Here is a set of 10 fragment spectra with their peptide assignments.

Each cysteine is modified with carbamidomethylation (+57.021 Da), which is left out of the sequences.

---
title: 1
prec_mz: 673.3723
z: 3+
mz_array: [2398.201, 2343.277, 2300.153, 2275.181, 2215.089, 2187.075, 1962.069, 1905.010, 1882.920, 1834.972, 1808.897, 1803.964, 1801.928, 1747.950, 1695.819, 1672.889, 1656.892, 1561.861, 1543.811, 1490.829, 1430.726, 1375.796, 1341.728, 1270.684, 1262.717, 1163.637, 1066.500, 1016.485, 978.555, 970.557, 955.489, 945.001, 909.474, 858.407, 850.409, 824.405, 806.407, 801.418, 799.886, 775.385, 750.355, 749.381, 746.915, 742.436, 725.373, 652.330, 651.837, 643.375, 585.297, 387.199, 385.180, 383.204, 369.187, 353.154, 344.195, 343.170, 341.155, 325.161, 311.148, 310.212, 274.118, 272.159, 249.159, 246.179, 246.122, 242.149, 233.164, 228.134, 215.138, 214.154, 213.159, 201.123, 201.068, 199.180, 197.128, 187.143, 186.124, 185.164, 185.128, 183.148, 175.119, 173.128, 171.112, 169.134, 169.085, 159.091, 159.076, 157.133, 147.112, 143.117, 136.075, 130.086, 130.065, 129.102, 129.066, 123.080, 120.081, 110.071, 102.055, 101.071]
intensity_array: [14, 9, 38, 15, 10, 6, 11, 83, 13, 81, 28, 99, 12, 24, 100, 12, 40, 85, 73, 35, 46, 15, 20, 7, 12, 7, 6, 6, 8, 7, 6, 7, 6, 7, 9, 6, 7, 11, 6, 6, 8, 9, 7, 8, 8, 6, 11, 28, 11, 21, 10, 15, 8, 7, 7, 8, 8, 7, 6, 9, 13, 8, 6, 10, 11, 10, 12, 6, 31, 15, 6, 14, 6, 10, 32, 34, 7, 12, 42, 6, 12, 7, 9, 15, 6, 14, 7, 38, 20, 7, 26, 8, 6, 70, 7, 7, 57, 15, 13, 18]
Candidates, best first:
1) ITFLLQAIRNTTAAEEAR (90%)
Modifications: none; Chemical formula: C88H148N26O28; Error: -0.3 ppm; Cleavages seen: 7 of 17
Annotation:
- y1, 175.119
- y12^2, 651.837
- y13, 1430.726
- y14, 1543.811
- y15, 1656.892
- y16, 1803.964
- y17, 1905.010
- b2, 215.138
- b2-H2O, 197.128
- b3-H2O, 344.195
- a2, 187.143
- Imm-Q, 101.071
- Imm-E, 102.055
- Imm-F, 120.081

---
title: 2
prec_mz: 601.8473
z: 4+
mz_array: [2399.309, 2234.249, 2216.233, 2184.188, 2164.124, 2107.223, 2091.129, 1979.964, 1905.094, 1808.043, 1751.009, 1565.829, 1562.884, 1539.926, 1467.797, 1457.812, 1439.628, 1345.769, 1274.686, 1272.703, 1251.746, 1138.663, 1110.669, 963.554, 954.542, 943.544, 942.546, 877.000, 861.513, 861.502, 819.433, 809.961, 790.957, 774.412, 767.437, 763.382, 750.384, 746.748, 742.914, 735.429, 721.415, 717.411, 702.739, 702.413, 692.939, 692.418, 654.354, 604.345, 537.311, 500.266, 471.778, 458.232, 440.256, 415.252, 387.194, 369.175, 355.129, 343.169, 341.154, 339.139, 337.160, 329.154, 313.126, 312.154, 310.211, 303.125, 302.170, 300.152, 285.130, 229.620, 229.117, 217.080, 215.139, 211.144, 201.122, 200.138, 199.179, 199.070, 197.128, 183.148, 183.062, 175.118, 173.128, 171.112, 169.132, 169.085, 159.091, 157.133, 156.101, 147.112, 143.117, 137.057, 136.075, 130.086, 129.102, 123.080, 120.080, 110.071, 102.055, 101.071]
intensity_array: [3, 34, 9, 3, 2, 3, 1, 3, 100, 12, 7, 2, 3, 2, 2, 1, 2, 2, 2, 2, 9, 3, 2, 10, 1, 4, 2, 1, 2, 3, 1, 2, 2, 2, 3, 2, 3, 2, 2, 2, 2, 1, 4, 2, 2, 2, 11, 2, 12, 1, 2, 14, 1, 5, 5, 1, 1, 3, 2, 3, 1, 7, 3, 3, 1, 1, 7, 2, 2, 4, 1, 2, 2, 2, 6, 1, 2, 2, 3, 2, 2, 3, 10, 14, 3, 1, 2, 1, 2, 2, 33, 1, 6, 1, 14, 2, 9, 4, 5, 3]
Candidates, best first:
1) GLESLPPLKLQQHPVLPVPGER (98%)
Modifications: none; Chemical formula: C110H182N30O30; Error: -1.5 ppm; Cleavages seen: 9 of 21
Annotation:
- y1, 175.118
- y4, 458.232
- y4^2, 229.620
- y6, 654.354
- y7, 767.437
- y9, 963.554
- y16, 1808.043
- y17, 1905.094
- y19^3, 702.413
- y20, 2234.249
- b2, 171.112
- b3, 300.152
- b5, 500.266
- b13^2, 721.415
- b16, 1751.009
- y3-H2O, 343.169
- y20-H2O, 2216.233
- b4-H2O, 369.175
- a2, 143.117
- int(PV-CO), 169.132
- int(SL-CO), 173.128
- int(LP-CO), 183.148
- int(PV), 197.128
- int(ES-H2O), 199.070
- int(SL), 201.122
- int(LP), 211.144
- int(ES), 217.080
- int(PVL), 310.211
- Imm-Q, 101.071
- Imm-E, 102.055
- Imm-H, 110.071

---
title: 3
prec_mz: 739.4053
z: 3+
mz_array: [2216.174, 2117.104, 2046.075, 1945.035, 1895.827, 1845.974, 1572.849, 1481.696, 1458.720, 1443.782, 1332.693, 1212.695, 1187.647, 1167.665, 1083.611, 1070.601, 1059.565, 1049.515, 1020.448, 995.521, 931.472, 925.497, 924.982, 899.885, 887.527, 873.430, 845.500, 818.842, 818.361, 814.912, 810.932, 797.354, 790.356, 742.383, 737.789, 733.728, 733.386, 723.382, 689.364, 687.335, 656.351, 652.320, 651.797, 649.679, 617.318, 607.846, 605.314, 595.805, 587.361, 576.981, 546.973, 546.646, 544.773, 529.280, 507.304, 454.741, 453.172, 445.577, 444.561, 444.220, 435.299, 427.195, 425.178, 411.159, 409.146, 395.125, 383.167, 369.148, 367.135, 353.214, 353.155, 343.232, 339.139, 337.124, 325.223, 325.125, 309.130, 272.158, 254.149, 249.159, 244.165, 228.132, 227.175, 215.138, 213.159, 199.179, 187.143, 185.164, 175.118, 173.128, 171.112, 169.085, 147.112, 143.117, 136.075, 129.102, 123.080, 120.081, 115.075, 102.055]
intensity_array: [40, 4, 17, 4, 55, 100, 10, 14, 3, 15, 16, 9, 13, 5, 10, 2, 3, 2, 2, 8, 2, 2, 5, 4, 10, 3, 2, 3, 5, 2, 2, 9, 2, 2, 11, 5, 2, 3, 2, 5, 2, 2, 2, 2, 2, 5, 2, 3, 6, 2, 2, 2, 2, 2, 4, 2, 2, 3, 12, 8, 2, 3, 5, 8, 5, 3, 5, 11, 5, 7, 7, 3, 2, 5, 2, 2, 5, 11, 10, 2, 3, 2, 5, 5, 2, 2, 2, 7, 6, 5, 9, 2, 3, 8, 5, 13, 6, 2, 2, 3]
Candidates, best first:
1) VATVPQHATSGPGPADVSKVVAK (99%)
Modifications: none; Chemical formula: C97H162N28O31; Error: -0.9 ppm; Cleavages seen: 12 of 22
Annotation:
- y1, 147.112
- y8, 845.500
- y10^2, 507.304
- y11, 1070.601
- y12, 1167.665
- y14^2, 656.351
- y17^2, 810.932
- y19, 1845.974
- y20, 1945.035
- y21, 2046.075
- y22, 2117.104
- b2, 171.112
- b3, 272.158
- b7, 733.386
- b11, 1049.515
- y1-H2O, 129.102
- b3-H2O, 254.149
- b4-H2O, 353.214
- a2, 143.117
- a3, 244.165
- precursor-NH3^3, 733.728
- precursor, 2216.174

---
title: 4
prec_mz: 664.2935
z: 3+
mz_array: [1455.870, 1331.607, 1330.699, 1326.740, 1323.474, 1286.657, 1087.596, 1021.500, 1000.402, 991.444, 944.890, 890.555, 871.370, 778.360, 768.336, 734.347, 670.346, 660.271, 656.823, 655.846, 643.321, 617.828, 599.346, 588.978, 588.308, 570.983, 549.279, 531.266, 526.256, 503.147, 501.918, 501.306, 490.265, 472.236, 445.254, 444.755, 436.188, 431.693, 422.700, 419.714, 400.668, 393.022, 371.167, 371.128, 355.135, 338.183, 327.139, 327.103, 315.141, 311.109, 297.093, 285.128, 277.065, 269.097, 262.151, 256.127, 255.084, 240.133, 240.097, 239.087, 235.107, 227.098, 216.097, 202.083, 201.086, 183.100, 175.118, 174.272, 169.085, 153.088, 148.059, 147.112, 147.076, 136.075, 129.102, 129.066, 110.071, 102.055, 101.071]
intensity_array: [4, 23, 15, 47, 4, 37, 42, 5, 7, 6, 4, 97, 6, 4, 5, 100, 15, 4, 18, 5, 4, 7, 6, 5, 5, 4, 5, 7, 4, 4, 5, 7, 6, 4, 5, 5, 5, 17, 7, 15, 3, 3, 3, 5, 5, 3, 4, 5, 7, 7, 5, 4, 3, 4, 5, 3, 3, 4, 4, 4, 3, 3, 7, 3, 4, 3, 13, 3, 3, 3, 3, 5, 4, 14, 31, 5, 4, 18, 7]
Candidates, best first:
1) SQKDPEDAEEQPM(ox)EVSR (99%)
Modifications: oxidation on M13; Chemical formula: C79H127N23O35S; Error: +0.1 ppm; Cleavages seen: 8 of 16
Annotation:
- y1, 175.118
- y2, 262.151
- y4, 490.265
- y6, 734.347
- y8, 991.444
- b2, 216.097
- b7^2, 400.668
- b8, 871.370
- b8^2, 436.188
- b9, 1000.402
- y6-CH4SO, 670.346
- y7-H2O^2, 422.700
- Imm-Q, 101.071
- Imm-E, 102.055

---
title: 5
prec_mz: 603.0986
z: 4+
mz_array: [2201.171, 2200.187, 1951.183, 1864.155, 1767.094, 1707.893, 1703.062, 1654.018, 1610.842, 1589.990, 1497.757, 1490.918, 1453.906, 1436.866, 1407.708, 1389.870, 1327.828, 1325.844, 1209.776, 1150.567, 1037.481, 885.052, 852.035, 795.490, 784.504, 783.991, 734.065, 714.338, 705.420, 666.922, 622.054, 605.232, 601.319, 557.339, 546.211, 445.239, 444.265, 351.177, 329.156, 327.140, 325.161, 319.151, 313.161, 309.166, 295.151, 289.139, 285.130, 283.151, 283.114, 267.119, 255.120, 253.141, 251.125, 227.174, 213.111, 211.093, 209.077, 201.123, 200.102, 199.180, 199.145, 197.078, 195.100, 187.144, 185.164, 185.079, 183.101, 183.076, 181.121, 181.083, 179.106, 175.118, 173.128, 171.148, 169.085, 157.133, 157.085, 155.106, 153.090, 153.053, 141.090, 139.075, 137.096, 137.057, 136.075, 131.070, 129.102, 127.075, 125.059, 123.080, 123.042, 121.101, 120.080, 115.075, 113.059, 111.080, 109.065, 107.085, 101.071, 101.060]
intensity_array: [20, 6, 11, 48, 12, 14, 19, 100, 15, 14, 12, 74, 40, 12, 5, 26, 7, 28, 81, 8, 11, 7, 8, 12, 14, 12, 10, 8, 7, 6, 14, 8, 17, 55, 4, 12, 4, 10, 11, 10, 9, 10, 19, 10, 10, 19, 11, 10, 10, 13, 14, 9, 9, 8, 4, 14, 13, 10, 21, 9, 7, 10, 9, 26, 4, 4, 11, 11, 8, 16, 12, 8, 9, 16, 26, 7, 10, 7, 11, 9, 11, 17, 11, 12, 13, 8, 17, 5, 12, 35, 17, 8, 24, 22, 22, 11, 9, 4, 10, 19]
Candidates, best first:
1) AQDGSSPLSLQDLIEKVVILRK (90%)
Modifications: none; Chemical formula: C106H185N29O34; Error: +0.6 ppm; Cleavages seen: 8 of 21
Annotation:
- y11, 1325.844
- y12, 1453.906
- y13^2, 783.991
- y14, 1654.018
- y15, 1767.094
- y16, 1864.155
- y16^3, 622.054
- y17, 1951.183
- b2, 200.102
- b6, 546.211
- y1-H2O, 129.102
- y12-NH3, 1436.866
- b2-NH3, 183.076
- b14-H2O, 1407.708
- Imm-Q, 101.071

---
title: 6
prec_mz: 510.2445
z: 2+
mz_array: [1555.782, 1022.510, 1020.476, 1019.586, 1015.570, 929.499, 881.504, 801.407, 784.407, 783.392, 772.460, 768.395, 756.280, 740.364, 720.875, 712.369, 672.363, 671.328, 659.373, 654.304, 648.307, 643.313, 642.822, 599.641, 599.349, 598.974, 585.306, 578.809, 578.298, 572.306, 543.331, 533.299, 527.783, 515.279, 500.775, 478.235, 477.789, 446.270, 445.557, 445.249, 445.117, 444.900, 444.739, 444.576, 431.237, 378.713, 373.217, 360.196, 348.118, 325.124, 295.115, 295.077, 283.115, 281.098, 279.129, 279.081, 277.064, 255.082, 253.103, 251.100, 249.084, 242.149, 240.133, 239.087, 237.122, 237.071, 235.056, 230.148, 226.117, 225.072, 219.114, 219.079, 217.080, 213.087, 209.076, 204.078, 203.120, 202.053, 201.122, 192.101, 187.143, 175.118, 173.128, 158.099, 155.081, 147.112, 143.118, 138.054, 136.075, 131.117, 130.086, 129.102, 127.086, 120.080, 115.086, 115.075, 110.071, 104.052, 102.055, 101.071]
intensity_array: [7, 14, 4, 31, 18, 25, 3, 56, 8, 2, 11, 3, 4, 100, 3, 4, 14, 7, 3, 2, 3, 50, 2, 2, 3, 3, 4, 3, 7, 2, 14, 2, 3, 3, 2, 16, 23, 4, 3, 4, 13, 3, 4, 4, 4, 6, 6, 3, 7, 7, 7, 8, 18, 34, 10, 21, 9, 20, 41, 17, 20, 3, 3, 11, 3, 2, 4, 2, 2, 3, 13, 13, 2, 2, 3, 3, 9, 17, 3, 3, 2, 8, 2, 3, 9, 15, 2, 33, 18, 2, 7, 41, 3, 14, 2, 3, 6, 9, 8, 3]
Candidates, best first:
1) AM(ox)EEGLTPR (90%)
Modifications: oxidation on M2; Chemical formula: C41H70N12O16S; Error: -0.9 ppm; Cleavages seen: 4 of 8
Annotation:
- y1, 175.118
- y3, 373.217
- y6, 672.363
- y7, 801.407
- b2, 219.079
- b3, 348.118
- y7-H2O, 783.392
- b2-CH4SO, 155.081
- Imm-E, 102.055
- Imm-M, 104.052

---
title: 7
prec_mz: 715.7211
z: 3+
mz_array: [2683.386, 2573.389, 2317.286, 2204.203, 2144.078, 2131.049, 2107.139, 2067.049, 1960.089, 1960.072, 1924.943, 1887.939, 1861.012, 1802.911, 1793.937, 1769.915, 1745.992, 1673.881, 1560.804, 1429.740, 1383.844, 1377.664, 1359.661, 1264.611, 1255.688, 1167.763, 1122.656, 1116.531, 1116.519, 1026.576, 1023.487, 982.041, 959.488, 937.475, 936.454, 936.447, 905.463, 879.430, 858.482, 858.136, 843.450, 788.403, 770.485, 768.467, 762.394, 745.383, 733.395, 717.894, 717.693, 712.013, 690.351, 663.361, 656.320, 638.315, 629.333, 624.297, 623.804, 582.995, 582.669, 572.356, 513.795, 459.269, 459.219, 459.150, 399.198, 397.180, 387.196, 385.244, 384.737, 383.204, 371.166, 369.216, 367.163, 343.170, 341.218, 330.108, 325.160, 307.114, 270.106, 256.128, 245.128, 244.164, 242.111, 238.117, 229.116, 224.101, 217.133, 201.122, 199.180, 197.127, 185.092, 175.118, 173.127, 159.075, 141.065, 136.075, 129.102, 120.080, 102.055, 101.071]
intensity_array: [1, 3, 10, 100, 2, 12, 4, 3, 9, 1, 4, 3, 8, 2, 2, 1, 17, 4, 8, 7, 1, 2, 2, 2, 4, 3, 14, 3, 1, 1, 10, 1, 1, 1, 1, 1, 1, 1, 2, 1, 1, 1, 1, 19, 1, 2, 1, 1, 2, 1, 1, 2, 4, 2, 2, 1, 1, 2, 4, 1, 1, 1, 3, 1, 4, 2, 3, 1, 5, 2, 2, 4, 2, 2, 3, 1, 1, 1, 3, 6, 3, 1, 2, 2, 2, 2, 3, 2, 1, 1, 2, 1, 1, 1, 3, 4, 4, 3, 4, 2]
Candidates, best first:
1) M(ox)RLFVSEGSPGSLPVLAAAAR (90%)
Modifications: oxidation on M1; Chemical formula: C94H157N27O28S; Error: +0.1 ppm; Cleavages seen: 7 of 20
Annotation:
- y1, 175.118
- y5, 459.269
- y8, 768.467
- y8^2, 384.737
- y12, 1122.656
- b5, 663.361
- b7, 879.430
- b8, 936.454
- b9, 1023.487
- b13, 1377.664
- b9-CH4SO, 959.488
- b13-H2O, 1359.661
- Imm-E, 102.055
- Imm-F, 120.080

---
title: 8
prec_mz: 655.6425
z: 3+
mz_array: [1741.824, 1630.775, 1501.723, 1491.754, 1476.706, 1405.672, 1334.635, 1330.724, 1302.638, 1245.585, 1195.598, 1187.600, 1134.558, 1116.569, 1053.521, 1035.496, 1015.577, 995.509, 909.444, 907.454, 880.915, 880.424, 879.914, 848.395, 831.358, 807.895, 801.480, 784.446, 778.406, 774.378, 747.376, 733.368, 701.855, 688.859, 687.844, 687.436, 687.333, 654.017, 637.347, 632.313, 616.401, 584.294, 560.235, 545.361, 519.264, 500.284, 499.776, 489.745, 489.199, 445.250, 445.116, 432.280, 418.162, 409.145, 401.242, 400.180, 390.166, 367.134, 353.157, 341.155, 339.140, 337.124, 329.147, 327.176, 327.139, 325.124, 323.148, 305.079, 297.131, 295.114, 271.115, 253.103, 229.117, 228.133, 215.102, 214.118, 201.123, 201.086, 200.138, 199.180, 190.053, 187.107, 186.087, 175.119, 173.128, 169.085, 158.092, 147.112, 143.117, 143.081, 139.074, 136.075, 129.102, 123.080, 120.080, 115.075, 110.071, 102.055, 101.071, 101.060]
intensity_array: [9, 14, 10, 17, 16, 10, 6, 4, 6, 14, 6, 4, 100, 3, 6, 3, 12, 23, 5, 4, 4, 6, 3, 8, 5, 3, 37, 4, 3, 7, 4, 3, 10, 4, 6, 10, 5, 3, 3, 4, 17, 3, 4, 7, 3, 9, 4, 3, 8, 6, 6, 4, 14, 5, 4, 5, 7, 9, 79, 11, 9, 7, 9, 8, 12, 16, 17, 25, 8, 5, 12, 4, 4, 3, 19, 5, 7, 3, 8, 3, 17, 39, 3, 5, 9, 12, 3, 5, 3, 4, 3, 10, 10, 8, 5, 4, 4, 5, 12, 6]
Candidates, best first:
1) (ac)-M(ox)DLAAAAEPGAGSQHPEVR (99%)
Modifications: acetylation on the N-terminus and oxidation on M1; Chemical formula: C81H129N25O30S; Error: -0.1 ppm; Cleavages seen: 12 of 18
Annotation:
- y1, 175.119
- y4, 500.284
- y8, 909.444
- y10^2, 519.264
- y11, 1134.558
- y12^2, 632.313
- y13, 1334.635
- y14, 1405.672
- y15, 1476.706
- y16^2, 774.378
- b1, 190.053
- b2, 305.079
- b3, 418.162
- b4, 489.199
- b5, 560.235
- b8, 831.358
- y1-NH3, 158.092
- y6-H2O, 747.376
- y12-H2O, 1245.585
- y18-NH3^2, 879.914
- a3, 390.166
- int(GAG), 186.087
- int(AAA), 214.118
- int(SQH), 353.157
- Imm-Q, 101.071
- Imm-E, 102.055
- Imm-H, 110.071

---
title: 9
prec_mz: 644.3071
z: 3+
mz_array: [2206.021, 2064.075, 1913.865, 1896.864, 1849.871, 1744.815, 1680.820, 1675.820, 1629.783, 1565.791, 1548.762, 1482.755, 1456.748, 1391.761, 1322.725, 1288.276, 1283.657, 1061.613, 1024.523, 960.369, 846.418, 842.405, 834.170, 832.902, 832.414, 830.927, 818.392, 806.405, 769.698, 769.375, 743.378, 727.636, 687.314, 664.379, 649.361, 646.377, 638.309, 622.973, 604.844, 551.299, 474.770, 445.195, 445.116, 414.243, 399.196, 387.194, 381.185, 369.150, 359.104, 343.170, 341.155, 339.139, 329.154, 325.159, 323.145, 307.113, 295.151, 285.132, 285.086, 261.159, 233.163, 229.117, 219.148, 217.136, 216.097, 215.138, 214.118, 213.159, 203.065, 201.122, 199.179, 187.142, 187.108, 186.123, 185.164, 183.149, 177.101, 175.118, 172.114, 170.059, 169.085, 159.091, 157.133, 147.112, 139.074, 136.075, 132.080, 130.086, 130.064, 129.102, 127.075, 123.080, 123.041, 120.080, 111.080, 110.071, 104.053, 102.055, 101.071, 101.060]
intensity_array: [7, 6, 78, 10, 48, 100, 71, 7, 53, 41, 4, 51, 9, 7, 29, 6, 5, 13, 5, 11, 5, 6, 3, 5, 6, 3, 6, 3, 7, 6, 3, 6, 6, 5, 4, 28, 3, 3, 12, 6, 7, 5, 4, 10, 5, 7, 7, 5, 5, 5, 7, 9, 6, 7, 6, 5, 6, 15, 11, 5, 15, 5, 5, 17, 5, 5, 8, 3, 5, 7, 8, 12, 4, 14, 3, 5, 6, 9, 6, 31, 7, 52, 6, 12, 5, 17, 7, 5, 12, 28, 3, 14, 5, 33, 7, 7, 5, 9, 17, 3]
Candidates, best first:
1) WDM(ox)CNFLVNLQYRR (99%)
Modifications: oxidation on M3; Chemical formula: C85H127N25O23S2; Error: +0.9 ppm; Cleavages seen: 8 of 13
Annotation:
- y1, 175.118
- y7^2, 474.770
- y8, 1061.613
- y9^2, 604.844
- y10, 1322.725
- y11, 1482.755
- y12, 1629.783
- y13, 1744.815
- y12-CH4SO, 1565.791
- y13-CH4SO, 1680.820
- precursor-CH4SO^3, 622.973
- Imm-Q, 101.071
- Imm-M, 104.053
- Imm-F, 120.080
- Imm-Y, 136.075
- Imm-W, 159.091

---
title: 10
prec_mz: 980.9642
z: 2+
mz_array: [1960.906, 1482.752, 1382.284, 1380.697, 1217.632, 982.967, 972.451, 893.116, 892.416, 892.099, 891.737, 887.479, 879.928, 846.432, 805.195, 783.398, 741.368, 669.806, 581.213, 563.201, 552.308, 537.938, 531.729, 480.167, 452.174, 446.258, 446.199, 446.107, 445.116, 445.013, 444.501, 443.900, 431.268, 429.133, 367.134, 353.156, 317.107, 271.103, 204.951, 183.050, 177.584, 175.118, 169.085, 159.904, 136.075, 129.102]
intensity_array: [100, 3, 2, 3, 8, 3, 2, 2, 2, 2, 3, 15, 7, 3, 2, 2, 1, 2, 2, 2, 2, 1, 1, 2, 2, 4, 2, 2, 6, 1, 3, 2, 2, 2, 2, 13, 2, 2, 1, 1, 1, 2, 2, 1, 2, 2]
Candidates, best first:
1) SDGGYTYDTSDLAAIKQR (90%)
Modifications: none; Chemical formula: C83H129N23O32; Error: -1.8 ppm; Cleavages seen: 7 of 17
Annotation:
- y1, 175.118
- y3, 431.268
- y11, 1217.632
- y12, 1380.697
- y13^2, 741.368
- y16^2, 879.928
- b4, 317.107
- b5, 480.167
- b6, 581.213
- b6-H2O, 563.201
- a5, 452.174
- precursor-NH3^2, 972.451
- precursor, 1960.906
- Imm-Y, 136.075

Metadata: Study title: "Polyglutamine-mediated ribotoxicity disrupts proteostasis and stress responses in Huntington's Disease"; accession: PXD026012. Organisms in this study: Homo sapiens and Mus musculus. For digestion, trypsin was used. Peaks come from MaxQuant's processed lists, in which most multiply charged fragments are given as 1+.